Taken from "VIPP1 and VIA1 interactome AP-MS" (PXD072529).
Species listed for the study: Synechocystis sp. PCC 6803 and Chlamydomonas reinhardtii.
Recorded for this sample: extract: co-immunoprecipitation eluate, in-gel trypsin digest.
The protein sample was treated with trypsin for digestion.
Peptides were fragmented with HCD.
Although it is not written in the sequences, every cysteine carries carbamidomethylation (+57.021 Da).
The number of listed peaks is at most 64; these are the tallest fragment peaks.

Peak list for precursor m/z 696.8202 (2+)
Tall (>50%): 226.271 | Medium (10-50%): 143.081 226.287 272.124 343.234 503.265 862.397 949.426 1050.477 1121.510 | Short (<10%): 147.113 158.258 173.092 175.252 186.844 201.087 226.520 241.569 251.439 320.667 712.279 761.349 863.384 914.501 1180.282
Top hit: AAEATSTEECPVK
Assignment confidence: firm, 99%
Modifications: only the fixed ones
Molecular formula: C56H93N15O24S
Theoretical neutral mass: 1391.6239 Da
Share of listed intensity explained: 57%
Cleavages seen: 9 of 12
Organism: Chlamydomonas reinhardtii
Precursor neutral mass: 1391.626 Da
Residues the ladder does not order: P11-V12
Fragment matches: 147.113 [y1], 343.234 [y3], 503.265 [y4], 761.349 [y6], 862.397 [y7], 949.426 [y8], 1050.477 [y9], 1121.510 [y10], 143.081 [b2], 272.124 [b3], 173.092 [AT internal], 201.087 [AE internal]